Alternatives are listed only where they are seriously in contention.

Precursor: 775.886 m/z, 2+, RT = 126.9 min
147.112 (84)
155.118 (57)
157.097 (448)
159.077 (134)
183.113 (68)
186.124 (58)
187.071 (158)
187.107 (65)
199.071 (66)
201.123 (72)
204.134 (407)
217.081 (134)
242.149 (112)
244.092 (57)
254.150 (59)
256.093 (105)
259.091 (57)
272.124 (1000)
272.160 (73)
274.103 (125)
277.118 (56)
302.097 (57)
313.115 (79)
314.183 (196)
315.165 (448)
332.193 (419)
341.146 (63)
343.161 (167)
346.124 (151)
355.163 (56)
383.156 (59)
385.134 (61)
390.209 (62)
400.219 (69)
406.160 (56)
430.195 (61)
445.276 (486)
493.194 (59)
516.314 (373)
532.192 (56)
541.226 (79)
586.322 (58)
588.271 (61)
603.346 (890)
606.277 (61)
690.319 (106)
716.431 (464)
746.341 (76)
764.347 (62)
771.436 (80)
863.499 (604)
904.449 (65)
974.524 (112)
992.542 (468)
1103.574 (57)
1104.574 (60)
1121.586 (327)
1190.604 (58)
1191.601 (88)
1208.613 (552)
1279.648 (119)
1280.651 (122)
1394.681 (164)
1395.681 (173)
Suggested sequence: GVDASEEFLSALQGK (confident, 99%)
Modifications: none
Formula: C67H107N17O25
Matched intensity: 89%
Cleavages seen: 13 of 14
Protein match: GMP synthase [glutamine-hydrolyzing] (guaA, Q6MLD2)
Location: 269-283
Species: Bdellovibrio bacteriovorus
Observed mass: 1549.757 Da
Order not shown by the fragments: G1-V2
Assignments: 147.112 y1, 157.097 b2, 159.077 int AS, 183.113 int LS-H2O, 186.124 y2-H2O, 187.071 int DA, 187.107 y2-NH3, 199.071 int SE-H2O, 201.123 int LS, 204.134 y2, 217.081 int SE, 242.149 int LQ, 254.150 int LSA-H2O, 256.093 int DAS-H2O, 259.091 int EE, 272.124 b3, 272.160 int LSA, 274.103 int DAS, 277.118 int EF, 314.183 y3-H2O, 315.165 y3-NH3, 332.193 y3, 343.161 b4, 346.124 int SEE, 400.219 int SALQ, 406.160 int EEF, 430.195 b5, 445.276 y4, 493.194 int SEEF, 516.314 y5, 541.226 b6-H2O, 586.322 y6-NH3, 603.346 y6, 716.431 y7, 863.499 y8, 974.524 y9-H2O, 992.542 y9, 1103.574 y10-H2O, 1104.574 y10-H2O+i, 1121.586 y10, 1190.604 y11-H2O, 1208.613 y11, 1279.648 y12, 1280.651 y12+i, 1394.681 y13, 1395.681 y13+i

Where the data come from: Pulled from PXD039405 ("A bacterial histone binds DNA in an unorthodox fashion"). The sample: organism: Bdellovibrio bacteriovorus; material: cells; extract: whole cell extract; method: Q Exactive, HCD, 120 min gradient. The enzyme used for digestion was trypsin. The spectra were recorded with HCD fragmentation.